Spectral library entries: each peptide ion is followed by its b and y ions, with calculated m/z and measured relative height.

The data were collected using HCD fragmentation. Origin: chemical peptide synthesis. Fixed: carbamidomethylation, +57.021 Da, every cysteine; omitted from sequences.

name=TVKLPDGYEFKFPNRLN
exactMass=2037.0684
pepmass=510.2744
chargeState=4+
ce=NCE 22
m/e|RelativeIntensity %|assignment
133.0608|4|y1
201.1234|18|b2
307.1745|4|y5++
327.6947|14|b6++
356.2054|8|b7++
380.7086|4|y6++
437.7371|6|b8++
442.3024|10|b4
443.2313|16|y10+++
444.7561|4|y7++
462.2385|2|y11+++
502.2584|6|b9++
518.2903|31|y8++
532.9317|10|y13+++
582.8116|47|y9++
613.3247|100|y15+++
639.8401|2|b11++
646.3475|22|y16+++
654.3821|2|b6
664.3433|14|y10++
692.8541|24|y11++
711.4036|10|b7
750.3675|14|y12++
798.8939|12|y13++
855.4359|4|y14++
END

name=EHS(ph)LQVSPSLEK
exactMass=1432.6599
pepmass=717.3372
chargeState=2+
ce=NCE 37
m/e|RelativeIntensity %|assignment
147.1128|45|y1
267.1088|100|b2
276.1554|32|y2
389.2395|36|y3
434.1071|9|b3
476.2715|15|y4
573.3243|97|y5
660.3563|83|y6
759.4247|30|y7
887.4833|22|y8
1000.5673|20|y9
1167.5657|9|y10
END

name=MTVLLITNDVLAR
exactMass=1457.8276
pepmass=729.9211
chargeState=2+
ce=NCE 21
m/e|RelativeIntensity %|assignment
175.1190|9|y1
233.0954|9|b2
246.1561|17|y2
332.1638|26|b3
359.2401|12|y3
445.2479|38|b4
458.3085|5|y4
507.8008|2|y9++
558.3320|47|b5
564.3428|5|y10++
573.3355|7|y5
613.8770|10|y11++
664.4008|2|y12++
671.4160|24|b6
687.3784|33|y6
772.4637|7|b7
788.4261|95|y7
901.5101|100|y8
1001.5336|2|b9
1014.5942|53|y9
1100.6021|5|b10
1127.6783|24|y10
1213.6860|3|b11
1226.7467|5|y11
END

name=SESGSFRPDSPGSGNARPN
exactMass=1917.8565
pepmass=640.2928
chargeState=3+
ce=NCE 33
m/e|RelativeIntensity %|assignment
133.0608|2|y1
217.0819|33|b2
230.1135|6|y2
304.1139|3|b3
386.2146|2|y3
435.2148|12|y9++
457.2518|3|y4
478.7309|1|y10++
571.2947|4|y5
584.7707|2|y12++
628.3162|10|y6
662.8213|4|y13++
715.3482|7|y7
736.3555|8|y14++
751.3369|2|b7
772.3696|12|y8
779.8715|10|y15++
808.3822|24|y16++
851.8983|100|y17++
869.4224|6|y9
916.4196|2|y18++
956.4544|11|y10
963.4166|5|b9
1050.4487|6|b10
1168.5342|3|y12
END

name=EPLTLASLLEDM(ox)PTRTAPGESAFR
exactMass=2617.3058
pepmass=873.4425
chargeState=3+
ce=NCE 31
m/e|RelativeIntensity %|assignment
175.1190|22|y1
227.1026|13|b2
340.1867|5|b3
393.2245|3|y3
441.2344|10|b4
480.2565|17|y4
546.2833|5|y10++
554.3184|6|b5
625.3555|5|b6
645.3335|22|y12++
712.3876|3|b7
718.8512|63|y13++
763.3734|29|y7
776.3646|17|y14++
834.4105|10|y8
840.8859|24|y15++
897.4280|44|y16++
935.4581|8|y9
953.9700|30|y17++
997.4860|83|y18++
1033.0046|100|y19++
1089.5466|41|y20++
1091.5592|3|y10
1140.0704|27|y21++
1192.6069|3|y11
1196.6124|8|y22++
END

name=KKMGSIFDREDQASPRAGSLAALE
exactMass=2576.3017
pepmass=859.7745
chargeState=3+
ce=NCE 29
m/e|RelativeIntensity %|assignment
129.1022|66|b2++
148.0604|34|y1
257.1972|19|b2
261.1445|38|y2
388.2377|11|b3
532.2912|2|b5
654.3243|19|b11++
731.3934|4|y8
753.8721|3|b13++
797.3881|3|b14++
835.9265|18|y16++
893.4399|3|y17++
907.4706|4|b8
959.4836|2|b17++
966.9741|7|y18++
984.5472|4|y10
1023.5162|9|y19++
1031.5104|11|b19++
1067.0322|9|y20++
1071.5793|3|y11
1088.0524|13|b20++
1095.5430|47|y21++
1123.5709|25|b21++
1159.0895|67|b22++
1161.0631|100|y22++
1215.6316|10|b23++
1225.1106|26|y23++
1270.6750|8|y13
END

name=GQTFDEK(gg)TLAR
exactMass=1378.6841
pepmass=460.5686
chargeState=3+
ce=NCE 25
m/e|RelativeIntensity %|assignment
175.1190|10|y1
186.0873|37|b2
246.1561|22|y2
287.1350|4|b3
351.7165|9|y5++
359.2401|30|y3
416.2378|8|y6++
460.2878|100|y4
473.7513|17|y7++
547.2855|22|y8++
597.8093|62|y9++
661.8386|4|y10++
702.4257|10|y5
831.4683|7|y6
946.4952|38|y7
END

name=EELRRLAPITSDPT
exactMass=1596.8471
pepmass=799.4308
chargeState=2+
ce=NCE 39
m/e|RelativeIntensity %|assignment
217.1183|55|y2
259.0925|6|b2
332.1452|4|y3
434.7536|5|b7++
483.2800|5|b8++
528.2776|4|b4
539.8220|3|b9++
590.3458|3|b10++
633.8619|6|b11++
670.3882|2|y12++
684.3787|3|b5
691.3754|100|b12++
868.4999|1|b7
1266.7164|1|b11
END

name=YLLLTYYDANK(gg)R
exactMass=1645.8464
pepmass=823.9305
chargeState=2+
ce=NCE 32
m/e|RelativeIntensity %|assignment
175.1190|6|y1
277.1547|67|b2
390.2387|33|b3
417.2568|3|y2
503.3228|3|b4
522.2489|3|y7++
531.2997|5|y3
572.7727|2|y8++
602.3369|23|y4
717.3638|25|y5
880.4272|49|y6
1043.4905|59|y7
1144.5382|100|y8
1257.6222|39|y9
1370.7063|17|y10
END

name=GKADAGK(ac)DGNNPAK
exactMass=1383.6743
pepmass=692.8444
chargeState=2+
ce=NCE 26
m/e|RelativeIntensity %|assignment
147.1128|21|y1
186.1237|81|b2
218.1499|6|y2
257.1608|24|b3
315.2027|84|y3
372.1878|71|b4
429.2456|8|y4
443.2249|45|b5
500.2463|6|b6
535.7467|5|b11++
600.3100|82|y6
619.7916|7|b13++
664.3337|7|y13++
670.3519|31|b7
715.3369|54|y7
785.3788|55|b8
885.4424|26|y8
942.4639|96|y9
956.4432|16|b10
1013.5010|83|y10
1070.4861|60|b11
1128.5280|70|y11
1199.5651|100|y12
1238.5760|29|b13
END